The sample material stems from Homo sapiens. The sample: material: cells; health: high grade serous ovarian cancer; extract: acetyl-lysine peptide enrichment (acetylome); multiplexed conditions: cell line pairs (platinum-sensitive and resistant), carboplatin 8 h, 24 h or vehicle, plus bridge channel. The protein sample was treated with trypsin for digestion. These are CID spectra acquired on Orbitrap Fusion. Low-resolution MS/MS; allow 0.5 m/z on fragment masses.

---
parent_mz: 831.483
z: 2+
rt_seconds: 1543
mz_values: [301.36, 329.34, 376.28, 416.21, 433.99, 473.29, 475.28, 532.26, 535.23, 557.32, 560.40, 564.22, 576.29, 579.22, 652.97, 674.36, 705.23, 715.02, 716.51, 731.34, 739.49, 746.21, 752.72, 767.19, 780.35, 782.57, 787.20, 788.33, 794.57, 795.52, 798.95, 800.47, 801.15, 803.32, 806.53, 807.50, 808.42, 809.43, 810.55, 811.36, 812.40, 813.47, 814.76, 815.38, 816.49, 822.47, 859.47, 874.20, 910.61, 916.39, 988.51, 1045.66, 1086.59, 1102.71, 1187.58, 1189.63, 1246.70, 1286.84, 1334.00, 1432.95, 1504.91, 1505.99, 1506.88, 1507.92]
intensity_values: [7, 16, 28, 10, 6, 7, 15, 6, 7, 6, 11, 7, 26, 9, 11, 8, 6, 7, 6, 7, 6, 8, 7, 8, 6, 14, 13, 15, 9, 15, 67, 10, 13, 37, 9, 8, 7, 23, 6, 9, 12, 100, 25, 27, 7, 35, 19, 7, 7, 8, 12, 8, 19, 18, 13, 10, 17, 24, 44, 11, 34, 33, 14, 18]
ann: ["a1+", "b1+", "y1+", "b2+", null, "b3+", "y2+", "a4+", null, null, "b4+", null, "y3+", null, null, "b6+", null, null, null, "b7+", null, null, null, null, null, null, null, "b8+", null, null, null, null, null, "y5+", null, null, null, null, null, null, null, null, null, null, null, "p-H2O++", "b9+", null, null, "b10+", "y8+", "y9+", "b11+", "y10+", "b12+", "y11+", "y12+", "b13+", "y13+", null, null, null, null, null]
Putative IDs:
1) [TMT6plex]-VSGSGGGGAGK[Acetyl]TVK[TMT6plex] (99%)
Mods: a TMT 6/10/11-plex tag on the N-terminus, acetylation on K11 and a TMT 6/10/11-plex tag on K14 | Formula: C65[13C]8H126N18[15N]2O23 | Calculated mass: 1660.9514 Da | Cleavages seen: 13 of 13 | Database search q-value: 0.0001 | From protein: Transcription factor SOX-11 (SOX11, P35716) | Protein positions: 205-218